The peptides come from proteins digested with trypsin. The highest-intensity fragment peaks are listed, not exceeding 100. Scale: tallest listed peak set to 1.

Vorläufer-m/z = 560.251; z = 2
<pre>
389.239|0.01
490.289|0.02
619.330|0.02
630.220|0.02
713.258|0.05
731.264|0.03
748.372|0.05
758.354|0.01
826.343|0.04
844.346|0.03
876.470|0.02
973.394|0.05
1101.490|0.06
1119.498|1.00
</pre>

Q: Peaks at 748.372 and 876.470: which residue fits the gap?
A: Measured gap 128.098 versus residue mass 128.095: a match to lysine (K).

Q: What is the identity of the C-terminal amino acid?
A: Lysine (K)

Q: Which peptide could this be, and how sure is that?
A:
1. Y(+79.97)KEETIEK	99%

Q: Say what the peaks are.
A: y3 (389.239), y4 (490.289), y5 (619.330), b4 (630.220), b5-H2O (713.258), b5 (731.264), y6 (748.372), b6-H2O (826.343), b6 (844.346), y7 (876.470), b7 (973.394), prec (1119.498)

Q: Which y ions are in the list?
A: y3, y4, y5, y6 and y7.

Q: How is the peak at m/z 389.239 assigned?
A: Peak m/z 389.239 -> y3: the last 3 residues (IEK), charge 1+.